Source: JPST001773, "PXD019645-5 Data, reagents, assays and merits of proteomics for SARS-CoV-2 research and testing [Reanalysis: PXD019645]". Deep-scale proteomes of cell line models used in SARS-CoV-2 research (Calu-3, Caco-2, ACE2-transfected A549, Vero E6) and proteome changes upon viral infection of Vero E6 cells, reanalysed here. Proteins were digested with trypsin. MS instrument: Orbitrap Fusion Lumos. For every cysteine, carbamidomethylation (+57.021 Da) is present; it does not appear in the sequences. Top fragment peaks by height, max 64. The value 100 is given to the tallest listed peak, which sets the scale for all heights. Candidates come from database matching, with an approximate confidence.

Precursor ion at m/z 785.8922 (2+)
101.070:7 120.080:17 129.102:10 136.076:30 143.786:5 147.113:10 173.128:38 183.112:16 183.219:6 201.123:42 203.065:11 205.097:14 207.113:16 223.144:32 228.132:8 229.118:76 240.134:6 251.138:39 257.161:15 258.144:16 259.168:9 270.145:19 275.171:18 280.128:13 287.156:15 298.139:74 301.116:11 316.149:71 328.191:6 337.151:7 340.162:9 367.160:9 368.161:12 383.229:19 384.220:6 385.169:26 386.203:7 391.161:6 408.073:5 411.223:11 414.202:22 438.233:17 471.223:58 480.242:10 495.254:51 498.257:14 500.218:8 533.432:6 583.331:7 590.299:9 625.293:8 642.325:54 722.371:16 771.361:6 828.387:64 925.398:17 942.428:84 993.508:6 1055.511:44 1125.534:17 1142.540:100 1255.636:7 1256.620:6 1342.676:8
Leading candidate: IDSLSLNGEFGYQK, probability 99%
Molecular formula: C70H107N17O24; Calculated monoisotopic mass: 1569.7675 Da; Bonds covered: 12 of 13
Peak annotations:
y1	147.11
y2	275.17
y3	438.23
y4	495.25
y5	642.33
y6	771.36
y7	828.39
y8	942.43
y9	1055.51
y10	1142.54
y11	1255.64
y12	1342.68
b2	229.12
b3	316.15
y1-H2O	129.10
y2-H2O	257.16
y2-NH3	258.14
y5-NH3	625.29
y8-NH3	925.40
b3-H2O	298.14
b4-H2O	411.22
b5-H2O	498.26
a2	201.12
DS internal	203.07
FG internal	205.10
LN internal	228.13
NGE internal	301.12
FGY internal	368.16
GEFG internal	391.16
imm Q	101.07
imm F	120.08
imm Y	136.08